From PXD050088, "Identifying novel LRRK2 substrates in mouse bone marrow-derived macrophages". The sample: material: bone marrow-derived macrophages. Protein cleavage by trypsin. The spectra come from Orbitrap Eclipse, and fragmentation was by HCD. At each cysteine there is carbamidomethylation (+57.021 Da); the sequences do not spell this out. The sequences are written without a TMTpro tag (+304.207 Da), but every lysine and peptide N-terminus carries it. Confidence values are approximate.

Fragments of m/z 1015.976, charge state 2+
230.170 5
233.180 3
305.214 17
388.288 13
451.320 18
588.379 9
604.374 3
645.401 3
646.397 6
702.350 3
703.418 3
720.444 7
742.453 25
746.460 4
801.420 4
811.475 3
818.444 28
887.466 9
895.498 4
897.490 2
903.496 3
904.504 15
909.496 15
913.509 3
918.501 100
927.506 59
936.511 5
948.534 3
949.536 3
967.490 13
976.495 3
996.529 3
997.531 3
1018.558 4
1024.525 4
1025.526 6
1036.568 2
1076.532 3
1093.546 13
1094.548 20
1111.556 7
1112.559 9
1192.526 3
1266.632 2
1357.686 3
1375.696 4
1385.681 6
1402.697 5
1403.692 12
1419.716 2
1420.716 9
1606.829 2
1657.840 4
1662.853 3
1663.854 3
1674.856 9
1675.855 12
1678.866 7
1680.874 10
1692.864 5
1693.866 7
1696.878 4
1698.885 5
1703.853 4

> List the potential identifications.
GQRGDS[Phospho]HS[Phospho]PGHK (99%)

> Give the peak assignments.
mz,ion
818.444,b5
742.453,y4
451.320,y1
305.214,cleaved tag
887.466,b6-H3PO4
588.379,y2
646.397,b3
1025.526,b7-H3PO4 M+1
1024.525,b7-H3PO4
801.420,b5-NH3
645.401,y3
949.536,y6-H3PO4 M+1
948.534,y6-H3PO4
811.475,y5-H3PO4
703.418,b4

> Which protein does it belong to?
Serine/arginine repetitive matrix protein 2 (Srrm2, Q8BTI8), residues 2674 to 2685.